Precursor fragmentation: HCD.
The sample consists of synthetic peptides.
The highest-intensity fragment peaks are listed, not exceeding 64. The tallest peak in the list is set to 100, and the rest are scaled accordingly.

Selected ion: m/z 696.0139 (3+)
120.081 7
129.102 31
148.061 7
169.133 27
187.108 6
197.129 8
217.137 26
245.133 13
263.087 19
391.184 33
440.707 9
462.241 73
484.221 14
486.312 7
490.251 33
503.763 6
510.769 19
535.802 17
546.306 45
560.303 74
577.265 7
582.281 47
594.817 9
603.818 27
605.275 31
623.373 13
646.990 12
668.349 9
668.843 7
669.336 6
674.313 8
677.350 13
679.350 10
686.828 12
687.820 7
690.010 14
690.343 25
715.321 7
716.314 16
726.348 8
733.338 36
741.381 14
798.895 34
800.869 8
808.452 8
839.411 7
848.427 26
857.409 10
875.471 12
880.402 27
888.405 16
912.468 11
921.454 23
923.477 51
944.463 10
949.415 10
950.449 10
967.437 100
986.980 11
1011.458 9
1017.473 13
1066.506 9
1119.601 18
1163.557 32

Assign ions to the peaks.
y1 at 148.06, y2 at 263.09, y3 at 391.18, y4 at 490.25, y5 at 605.28, y6 at 733.34, y7 at 880.40, y7²⁺ at 440.71, y8 at 967.44, y8²⁺ at 484.22, y9 at 1066.51, y10 at 1163.56, y10²⁺ at 582.28, y14²⁺ at 800.87, y15²⁺ at 857.41, y16²⁺ at 921.45, y17²⁺ at 986.98, b2 at 245.13, b4 at 486.31, b5 at 623.37, b7 at 808.45, b8 at 923.48, b8²⁺ at 462.24, b9²⁺ at 510.77, b10 at 1119.60, b10²⁺ at 560.30, b11²⁺ at 603.82, b12²⁺ at 677.35, b13²⁺ at 741.38, b14²⁺ at 798.90, b15²⁺ at 848.43, b16²⁺ at 912.47, y6-H2O at 715.32, y6-NH3 at 716.31, y8-H2O at 949.42, b11-H2O²⁺ at 594.82, b12-H2O²⁺ at 668.35, b12-NH3²⁺ at 668.84, a2 at 217.14, prec-H2O³⁺ at 690.01, prec-NH3³⁺ at 690.34, internal PV-CO at 169.13, internal VS at 187.11, internal PV at 197.13, internal PVSFQD at 674.31, imm. F at 120.08

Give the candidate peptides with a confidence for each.
LMKIHGQDPVSFQDVKDE (prob. 99%)

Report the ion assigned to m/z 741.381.
The peak at m/z 741.381 is the ion b13²⁺, which here means the first 13 residues (LMKIHGQDPVSFQ), charge 2+.